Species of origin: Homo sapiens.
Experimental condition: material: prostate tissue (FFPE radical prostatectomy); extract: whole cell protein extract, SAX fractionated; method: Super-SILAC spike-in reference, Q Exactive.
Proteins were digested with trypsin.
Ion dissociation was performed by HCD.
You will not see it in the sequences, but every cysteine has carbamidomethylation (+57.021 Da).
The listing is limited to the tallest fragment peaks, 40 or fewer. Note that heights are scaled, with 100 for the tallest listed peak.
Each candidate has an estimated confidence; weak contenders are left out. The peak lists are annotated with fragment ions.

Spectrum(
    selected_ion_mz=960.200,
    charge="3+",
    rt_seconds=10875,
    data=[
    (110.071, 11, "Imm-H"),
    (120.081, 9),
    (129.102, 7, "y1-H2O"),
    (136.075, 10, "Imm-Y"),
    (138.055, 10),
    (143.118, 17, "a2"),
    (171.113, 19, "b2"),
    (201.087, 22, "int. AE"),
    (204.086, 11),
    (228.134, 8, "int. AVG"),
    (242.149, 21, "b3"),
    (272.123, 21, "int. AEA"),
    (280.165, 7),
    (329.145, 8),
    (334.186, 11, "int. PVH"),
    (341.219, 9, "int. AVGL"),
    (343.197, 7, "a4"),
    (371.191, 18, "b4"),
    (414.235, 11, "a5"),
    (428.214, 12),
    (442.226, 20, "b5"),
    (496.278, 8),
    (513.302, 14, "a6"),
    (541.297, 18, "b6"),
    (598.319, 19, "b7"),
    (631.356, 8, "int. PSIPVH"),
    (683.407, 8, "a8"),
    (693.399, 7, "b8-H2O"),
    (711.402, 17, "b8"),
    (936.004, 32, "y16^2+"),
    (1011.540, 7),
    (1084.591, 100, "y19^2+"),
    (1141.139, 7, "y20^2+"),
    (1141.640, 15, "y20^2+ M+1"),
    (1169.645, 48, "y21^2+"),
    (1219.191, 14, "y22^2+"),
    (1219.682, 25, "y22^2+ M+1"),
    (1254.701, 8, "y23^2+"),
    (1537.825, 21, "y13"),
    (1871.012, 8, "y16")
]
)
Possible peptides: {"GIAEAVGLPSIPVHPIGYYDAQKLLEK": "fairly high, 90%"}
Modified residues: none; Chemical formula: C134H212N32O38; Theoretical neutral mass: 2877.5640 Da; Cleavages seen: 9 of 26; Taxon: Homo sapiens; Measured neutral mass: 2877.578 Da